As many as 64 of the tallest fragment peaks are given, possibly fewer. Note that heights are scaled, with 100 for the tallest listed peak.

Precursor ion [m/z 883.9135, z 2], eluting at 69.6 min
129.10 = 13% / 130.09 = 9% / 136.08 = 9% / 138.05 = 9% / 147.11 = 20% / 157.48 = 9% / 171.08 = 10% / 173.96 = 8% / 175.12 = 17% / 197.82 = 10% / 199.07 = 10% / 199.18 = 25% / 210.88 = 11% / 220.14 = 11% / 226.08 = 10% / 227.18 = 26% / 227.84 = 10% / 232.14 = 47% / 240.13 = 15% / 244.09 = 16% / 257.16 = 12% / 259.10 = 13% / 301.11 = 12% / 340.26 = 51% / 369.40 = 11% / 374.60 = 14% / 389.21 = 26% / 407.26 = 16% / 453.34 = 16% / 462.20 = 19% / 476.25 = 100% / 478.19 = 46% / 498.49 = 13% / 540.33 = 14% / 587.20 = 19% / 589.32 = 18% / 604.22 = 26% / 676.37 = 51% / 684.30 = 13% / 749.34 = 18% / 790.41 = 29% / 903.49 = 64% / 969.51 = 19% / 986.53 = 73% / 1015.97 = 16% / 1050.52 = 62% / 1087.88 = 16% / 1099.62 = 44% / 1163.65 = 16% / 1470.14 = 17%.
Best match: DTSGNEIM[+15.9949]INSISNQK
Confidence in the match: 0.99
Next best: nothing close
Mods: oxidation on M8 | Bonds covered: 9 of 15 | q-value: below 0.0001 | Protein: SLK (MEDL_49682, A0A8S3U181)
Peak annotations: y(1)-H2O (129.10); y(1)-NH3 (130.09); y(1) (147.11); b(2)-H2O (199.07); y(2)-H2O (257.16); SGN internal (259.10); y(3) (389.21); y(4) (476.25); b(6)-NH3 (587.20); y(5) (589.32); b(6) (604.22); y(6) (676.37); y(7) (790.41); y(8) (903.49); y(9)-CH4SO (986.53); y(9) (1050.52); y(10)-CH4SO (1099.62)

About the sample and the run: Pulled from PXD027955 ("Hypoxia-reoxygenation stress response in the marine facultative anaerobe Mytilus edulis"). Organism of origin: Mytilus edulis. The protease used was trypsin. The instrument used was Q Exactive.